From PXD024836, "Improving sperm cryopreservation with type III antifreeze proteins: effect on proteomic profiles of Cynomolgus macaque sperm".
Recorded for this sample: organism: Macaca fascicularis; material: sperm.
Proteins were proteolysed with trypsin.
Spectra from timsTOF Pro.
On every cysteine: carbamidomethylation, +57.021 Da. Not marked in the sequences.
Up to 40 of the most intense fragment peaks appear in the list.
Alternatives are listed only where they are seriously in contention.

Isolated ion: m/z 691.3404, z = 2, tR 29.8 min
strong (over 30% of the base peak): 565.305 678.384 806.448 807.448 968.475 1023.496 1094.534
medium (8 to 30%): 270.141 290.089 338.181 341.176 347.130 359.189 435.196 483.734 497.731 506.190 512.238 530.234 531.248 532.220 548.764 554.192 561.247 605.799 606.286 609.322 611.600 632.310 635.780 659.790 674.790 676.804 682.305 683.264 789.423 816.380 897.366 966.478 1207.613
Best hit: SSLAGCQIINYR
Confidence: 0.99
Other contenders: none found
Formula: C58H96N18O19S
Mass error: -11.4 ppm
Explained intensity: 54%
Cleavages seen: 8 of 11
Order not shown by the fragments: I9-N10, Y11-R12
Fragment matches: 270.14 b3-18, 338.18 y2, 341.18 b4-18, 359.19 b4, 435.20 y3-17, 483.73 y7(2+), 565.31 y4, 678.38 y5, 789.42 y6-17, 806.45 y6, 966.48 y7, 1023.50 y8, 1094.53 y9, 1207.61 y10